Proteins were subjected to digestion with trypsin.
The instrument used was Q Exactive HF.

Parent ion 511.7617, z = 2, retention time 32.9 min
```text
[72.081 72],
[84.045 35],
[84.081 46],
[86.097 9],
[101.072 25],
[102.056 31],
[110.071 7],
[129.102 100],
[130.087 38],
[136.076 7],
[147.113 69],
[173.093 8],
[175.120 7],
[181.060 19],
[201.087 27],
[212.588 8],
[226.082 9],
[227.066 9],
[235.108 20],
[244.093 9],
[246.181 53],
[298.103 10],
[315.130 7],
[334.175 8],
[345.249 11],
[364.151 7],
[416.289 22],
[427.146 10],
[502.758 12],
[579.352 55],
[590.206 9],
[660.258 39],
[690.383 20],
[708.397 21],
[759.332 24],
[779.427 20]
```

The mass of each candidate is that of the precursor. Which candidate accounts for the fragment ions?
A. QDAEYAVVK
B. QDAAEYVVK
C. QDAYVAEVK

The answer is A, QDAEYAVVK.

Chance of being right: 99%
Peaks accounted for:
147.113,y1
246.181,y2
345.249,y3
416.289,y4
579.352,y5
708.397,y6
779.427,y7
244.093,b2
315.130,b3
129.102,y1-18
130.087,y1-17
690.383,y6-18
226.082,b2-18
227.066,b2-17
298.103,b3-17
427.146,b4-17
590.206,b5-17
660.258,b6-18
759.332,b7-18
101.072,a1
502.758,precursor-18^2
173.093,internal AE-28
201.087,internal AE
235.108,internal YA
334.175,internal YAV
364.151,internal AEY
72.081,immonium V
84.045,immonium E-18
84.081,immonium K-17
102.056,immonium E
136.076,immonium Y